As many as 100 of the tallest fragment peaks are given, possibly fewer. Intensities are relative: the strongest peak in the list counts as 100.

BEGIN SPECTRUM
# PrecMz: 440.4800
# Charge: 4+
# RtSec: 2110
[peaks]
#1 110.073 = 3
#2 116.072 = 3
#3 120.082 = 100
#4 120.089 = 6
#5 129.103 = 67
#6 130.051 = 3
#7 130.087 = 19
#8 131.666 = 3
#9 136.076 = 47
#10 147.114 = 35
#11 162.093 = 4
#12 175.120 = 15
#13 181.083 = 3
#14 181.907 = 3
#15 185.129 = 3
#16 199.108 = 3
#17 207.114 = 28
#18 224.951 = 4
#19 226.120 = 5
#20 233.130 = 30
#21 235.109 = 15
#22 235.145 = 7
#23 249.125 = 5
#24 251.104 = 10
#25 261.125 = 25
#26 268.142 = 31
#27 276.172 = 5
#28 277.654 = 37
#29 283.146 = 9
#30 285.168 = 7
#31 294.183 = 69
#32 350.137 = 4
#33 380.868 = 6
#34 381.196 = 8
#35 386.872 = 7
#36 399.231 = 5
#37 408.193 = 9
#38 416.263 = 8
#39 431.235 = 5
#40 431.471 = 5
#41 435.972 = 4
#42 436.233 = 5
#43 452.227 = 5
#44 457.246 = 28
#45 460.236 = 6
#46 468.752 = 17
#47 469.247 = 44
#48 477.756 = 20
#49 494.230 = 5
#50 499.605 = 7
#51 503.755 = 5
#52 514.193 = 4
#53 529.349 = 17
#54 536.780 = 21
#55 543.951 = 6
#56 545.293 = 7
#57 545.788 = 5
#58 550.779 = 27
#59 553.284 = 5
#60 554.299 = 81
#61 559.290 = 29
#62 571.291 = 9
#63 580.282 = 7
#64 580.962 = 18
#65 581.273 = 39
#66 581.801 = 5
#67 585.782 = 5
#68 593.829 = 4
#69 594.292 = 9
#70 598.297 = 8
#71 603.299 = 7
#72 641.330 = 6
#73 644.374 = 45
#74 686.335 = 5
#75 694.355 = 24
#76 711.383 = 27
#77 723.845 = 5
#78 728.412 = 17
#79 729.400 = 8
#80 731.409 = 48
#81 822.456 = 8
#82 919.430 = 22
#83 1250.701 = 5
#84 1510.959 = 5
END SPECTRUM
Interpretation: QRPSEIKDYSPYFK at M+1
Assignment confidence: 0.90
Alternatives: none
Modified residues: none | Formula: C81H120N20O24 | Calculated monoisotopic mass: 1756.8784 Da | Intensity explained: 64% | Cleavages seen: 11 of 13
Matched peaks: y1 (147.114), y2 (294.183), y3 (457.246), y4 (554.299), y4^2+ (277.654), y5 (641.330), y7 (919.430), y13^3+ (543.951), b2 (285.168), b5 (598.297), b6 (711.383), b8^2+ (477.756), b9^2+ (559.290), y1-18 (129.103), y1-17 (130.087), y2-18 (276.172), b2-17 (268.142), b4-17 (452.227), b5-18 (580.282), b5-17 (581.273), b6-17 (694.355), b7-17 (822.456), b8-18^2+ (468.752), b9-17^2+ (550.779), b10-17^2+ (594.292), p-17^4+ (435.972), PY-28 internal (233.130), YS internal (251.104), PY internal (261.125), PYF internal (408.193), KDYS internal (494.230), imm F (120.082), imm Y (136.076)

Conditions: The sample under study is from Homo sapiens. The technique used to fragment the peptides was HCD.